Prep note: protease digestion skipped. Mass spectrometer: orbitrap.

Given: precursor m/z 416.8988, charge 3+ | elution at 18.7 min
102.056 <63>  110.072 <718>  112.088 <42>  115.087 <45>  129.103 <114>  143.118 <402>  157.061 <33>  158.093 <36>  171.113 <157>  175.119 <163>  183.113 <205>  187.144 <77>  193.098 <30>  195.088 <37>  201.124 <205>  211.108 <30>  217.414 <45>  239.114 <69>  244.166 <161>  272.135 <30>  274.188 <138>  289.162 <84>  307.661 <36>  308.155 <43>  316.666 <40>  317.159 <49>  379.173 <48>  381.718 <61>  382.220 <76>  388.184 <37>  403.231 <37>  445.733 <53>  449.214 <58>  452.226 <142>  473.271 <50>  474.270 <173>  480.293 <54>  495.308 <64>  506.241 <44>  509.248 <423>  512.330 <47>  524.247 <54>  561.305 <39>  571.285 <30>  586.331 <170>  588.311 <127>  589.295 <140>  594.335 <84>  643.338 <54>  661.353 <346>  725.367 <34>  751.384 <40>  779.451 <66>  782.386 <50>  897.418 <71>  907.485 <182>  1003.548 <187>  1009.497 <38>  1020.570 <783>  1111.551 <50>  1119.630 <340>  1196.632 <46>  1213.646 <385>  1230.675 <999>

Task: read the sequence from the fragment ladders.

The uncharged mass of the precursor at m/z 416.8988 (3+) is 1247.675 Da.

y ladder as read from the C-terminus, with water plus a proton (19.018) as the base:
y1 175.119: +156.101 = R
y2 289.162: +114.043 = N
y3 452.226: +163.064 = Y
y4 509.248: +57.022 = G
y6 751.384: +242.136 = a gap that fits E + L/I, or K + N (order open)
y7 907.485: +156.101 = R
y8 1020.570: +113.085 = L/I
y9 1119.630: +99.060 = V
Gap between the last y ion and the whole peptide (MH+): 129.05 = E

Sequence with mass gaps: EVLR<242.136>GYNR. Leu and Ile weigh the same, so both are written L.

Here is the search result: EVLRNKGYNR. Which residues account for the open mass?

The gap of 242.136 is NK, calculated 242.138.
Its calculated mass is 1247.673 Da, and the precursor gives 1247.675.

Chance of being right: 99%
Annotation: y8 (1020.570) | y4 (509.248) | y9 (1119.630) | a2 (201.124) | y8-NH3 (1003.548) | y7 (907.485) | y1 (175.119) | y3 (452.226) | b5-H2O (594.335) | y2 (289.162) | b7-H2O (779.451) | a1 (102.056) | b4-H2O (480.293) | y7-NH3(2+) (445.733) | internal LRNK (512.330) | imm(R-NH3) (112.088) | y6 (751.384) | y1-NH3 (158.093) | b2-H2O (211.108) | y2-NH3 (272.135)